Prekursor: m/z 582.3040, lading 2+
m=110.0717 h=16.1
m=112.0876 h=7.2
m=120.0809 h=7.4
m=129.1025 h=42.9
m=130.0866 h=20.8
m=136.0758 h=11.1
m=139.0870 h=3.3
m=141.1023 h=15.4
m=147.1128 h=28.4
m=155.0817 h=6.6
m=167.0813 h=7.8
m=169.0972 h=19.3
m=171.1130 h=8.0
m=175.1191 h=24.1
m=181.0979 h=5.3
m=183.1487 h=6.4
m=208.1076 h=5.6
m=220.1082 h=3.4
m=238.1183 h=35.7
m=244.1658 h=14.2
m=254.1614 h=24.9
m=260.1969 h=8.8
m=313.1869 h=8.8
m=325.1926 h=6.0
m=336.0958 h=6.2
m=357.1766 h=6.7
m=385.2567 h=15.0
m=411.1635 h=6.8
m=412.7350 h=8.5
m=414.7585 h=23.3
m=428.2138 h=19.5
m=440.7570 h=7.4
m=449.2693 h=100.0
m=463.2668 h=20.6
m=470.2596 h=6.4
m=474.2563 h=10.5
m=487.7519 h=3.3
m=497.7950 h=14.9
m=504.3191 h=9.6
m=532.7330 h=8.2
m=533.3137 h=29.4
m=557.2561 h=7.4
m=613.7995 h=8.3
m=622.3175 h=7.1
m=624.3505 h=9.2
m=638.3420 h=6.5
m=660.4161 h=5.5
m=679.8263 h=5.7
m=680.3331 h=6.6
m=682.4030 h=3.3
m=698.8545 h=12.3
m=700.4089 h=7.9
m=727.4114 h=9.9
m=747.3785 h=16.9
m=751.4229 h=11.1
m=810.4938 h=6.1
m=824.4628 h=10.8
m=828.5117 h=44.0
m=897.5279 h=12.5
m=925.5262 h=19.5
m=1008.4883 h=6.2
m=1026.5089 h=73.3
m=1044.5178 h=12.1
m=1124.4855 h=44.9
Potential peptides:
1) APS[Phospho]PARPFLK: 0.99
Precursor mass error: +3.0 ppm | Intensity explained: 44% | Backbone bonds with an ion: 6 of 9 | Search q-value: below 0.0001 | Organism: Homo sapiens
Annotation: 449.27 [y8-H3PO4++], 828.51 [y7], 129.10 [y1-H2O], 238.12 [b3-H3PO4], 533.31 [p-H3PO4++], 147.11 [y1], 414.76 [y7++], 130.09 [y1-NH3], 169.10 [b2], 141.10 [a2], 497.80 [y9-H3PO4++], 897.53 [y8-H3PO4], 504.32 [y4], 260.20 [y2], 120.08 [immonium F], 112.09 [immonium R-NH3], 336.10 [b3], 660.42 [y5], 682.40 [int. PARPFL]

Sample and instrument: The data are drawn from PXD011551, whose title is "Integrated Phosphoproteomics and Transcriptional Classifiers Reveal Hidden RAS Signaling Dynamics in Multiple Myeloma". organism=Homo sapiens. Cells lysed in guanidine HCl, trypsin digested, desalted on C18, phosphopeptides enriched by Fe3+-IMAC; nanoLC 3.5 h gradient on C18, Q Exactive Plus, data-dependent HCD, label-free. Sample conditions: health: multiple myeloma; strain: MM.1S; extract: phosphopeptide enrichment (Fe3+-IMAC). The digest was prepared with trypsin. Fragmentation: HCD; instrument: Q Exactive Plus.